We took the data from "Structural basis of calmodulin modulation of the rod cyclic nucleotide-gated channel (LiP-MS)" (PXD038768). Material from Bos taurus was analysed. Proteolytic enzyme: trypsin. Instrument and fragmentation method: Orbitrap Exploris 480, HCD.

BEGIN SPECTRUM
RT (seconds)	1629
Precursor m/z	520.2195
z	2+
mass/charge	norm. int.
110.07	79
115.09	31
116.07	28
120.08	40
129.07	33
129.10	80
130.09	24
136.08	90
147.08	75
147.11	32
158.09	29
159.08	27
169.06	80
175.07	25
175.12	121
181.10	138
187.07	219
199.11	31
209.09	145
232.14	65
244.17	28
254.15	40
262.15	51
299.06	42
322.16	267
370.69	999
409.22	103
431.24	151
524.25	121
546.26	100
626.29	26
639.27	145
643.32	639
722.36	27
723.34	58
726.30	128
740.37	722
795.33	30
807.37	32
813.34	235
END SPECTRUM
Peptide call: EPSSDDFSR (very high)
Mods: none | Formula: C42H62N12O19 | Calculated mass: 1038.4254 Da | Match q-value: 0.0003 | From protein: Phospholipid-transporting ATPase IB (ATP8A2, C7EXK4) | Position in protein: 419-427 | Precursor neutral mass: 1038.424 Da
Peak assignments:
- 813.34: y7
- 209.09: b2-H2O
- 639.27: y5
- 726.30: y6
- 175.12: y1
- 524.25: y4
- 409.22: y3
- 262.15: y2
- 120.08: F immonium
- 199.11: a2
- 795.33: y7-H2O
- 158.09: y1-NH3
Further peaks fit a co-eluting peptide: EGIPPDQQR/2 at m/z 520.26, with b2 187.07, y3 431.24, y4 546.26, y5 643.32, y6 740.37